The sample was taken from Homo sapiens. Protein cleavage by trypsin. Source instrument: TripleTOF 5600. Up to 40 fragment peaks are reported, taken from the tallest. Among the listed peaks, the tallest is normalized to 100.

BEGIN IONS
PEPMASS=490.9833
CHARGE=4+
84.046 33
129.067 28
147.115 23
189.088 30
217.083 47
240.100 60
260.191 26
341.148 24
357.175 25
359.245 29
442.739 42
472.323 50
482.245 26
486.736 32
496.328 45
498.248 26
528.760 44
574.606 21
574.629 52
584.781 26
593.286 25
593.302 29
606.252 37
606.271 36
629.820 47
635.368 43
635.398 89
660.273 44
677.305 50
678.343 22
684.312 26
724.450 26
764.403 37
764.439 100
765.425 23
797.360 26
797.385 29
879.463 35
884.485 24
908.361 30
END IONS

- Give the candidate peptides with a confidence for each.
    [Gln->pyro-Glu]-QQTQHAVEGDC[Carbamidomethyl]DIHVLK (confident)

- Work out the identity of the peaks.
  a1 (84.046); y1 (147.115); b2 (240.100); b3 (341.148); y7 2+ (442.739); precursor-NH3 4+ (486.736); y4 (496.328); y13 3+ (498.248); y9 2+ (528.760); y10 2+ (593.286); b5 (606.271); b6-NH3 (660.273); b6 (677.305); y12 2+ (678.343)